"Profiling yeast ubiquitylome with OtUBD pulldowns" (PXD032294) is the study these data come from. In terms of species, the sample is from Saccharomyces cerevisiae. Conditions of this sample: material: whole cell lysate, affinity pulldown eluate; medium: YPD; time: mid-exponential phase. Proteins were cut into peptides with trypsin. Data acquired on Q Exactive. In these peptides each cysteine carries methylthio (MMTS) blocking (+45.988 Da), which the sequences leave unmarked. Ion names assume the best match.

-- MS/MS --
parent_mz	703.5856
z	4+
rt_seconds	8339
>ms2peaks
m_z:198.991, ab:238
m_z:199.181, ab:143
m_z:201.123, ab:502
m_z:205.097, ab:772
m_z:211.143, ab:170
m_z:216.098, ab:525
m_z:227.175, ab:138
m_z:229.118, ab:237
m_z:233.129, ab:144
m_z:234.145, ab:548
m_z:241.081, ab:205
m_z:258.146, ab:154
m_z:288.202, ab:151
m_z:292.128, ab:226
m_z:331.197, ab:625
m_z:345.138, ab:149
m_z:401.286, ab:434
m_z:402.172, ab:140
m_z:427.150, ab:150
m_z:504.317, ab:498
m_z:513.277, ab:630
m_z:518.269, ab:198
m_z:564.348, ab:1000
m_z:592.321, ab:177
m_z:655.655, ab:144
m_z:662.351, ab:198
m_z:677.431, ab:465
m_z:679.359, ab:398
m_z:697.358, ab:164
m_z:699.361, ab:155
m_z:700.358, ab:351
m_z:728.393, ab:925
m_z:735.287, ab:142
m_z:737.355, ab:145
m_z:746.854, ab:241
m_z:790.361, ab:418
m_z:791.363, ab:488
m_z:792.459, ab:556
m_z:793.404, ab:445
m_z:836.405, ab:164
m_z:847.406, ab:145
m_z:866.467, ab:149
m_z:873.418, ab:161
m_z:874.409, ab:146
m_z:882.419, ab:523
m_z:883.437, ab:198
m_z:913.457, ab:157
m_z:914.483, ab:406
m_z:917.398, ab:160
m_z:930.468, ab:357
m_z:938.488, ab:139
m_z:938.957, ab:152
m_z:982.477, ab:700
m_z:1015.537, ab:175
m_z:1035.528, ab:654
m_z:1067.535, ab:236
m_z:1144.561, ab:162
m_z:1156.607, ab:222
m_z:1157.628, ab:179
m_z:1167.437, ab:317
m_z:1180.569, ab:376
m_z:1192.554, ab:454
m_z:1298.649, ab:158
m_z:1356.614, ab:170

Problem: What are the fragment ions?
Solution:
m/z 234.15: y2 +SK
m/z 592.32: y6
m/z 679.36: y7 +S
m/z 793.40: y8 +N
m/z 930.47: y9 +H
m/z 1192.55: y11 +FD
m/z 746.85: y13^2+ +HY
m/z 790.36: y14^2+ +S
m/z 882.42: y16^2+ +AL
m/z 938.96: y17^2+ +L
m/z 982.48: y18^2+ +S
m/z 1067.54: y20^2+ +GL
m/z 205.10: b2 +FG
m/z 292.13: b3 +S
m/z 735.29: b7
m/z 873.42: y16-H2O^2+
m/z 402.17: b4-H2O
m/z 917.40: b9-H2O
m/z 258.15: int GLS
m/z 345.14: int SQE

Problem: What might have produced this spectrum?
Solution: FGSQEEGLSLALSHYFDHNSGTSISK (confidence 0.99)

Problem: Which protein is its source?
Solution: DNA repair protein RAD5 (RAD5, P32849), residues 101 to 126.

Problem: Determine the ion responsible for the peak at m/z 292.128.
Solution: The peak at m/z 292.128 belongs to b3, i.e. the first 3 residues (FGS), charge 1+.

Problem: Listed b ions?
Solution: b2, b3 and b7.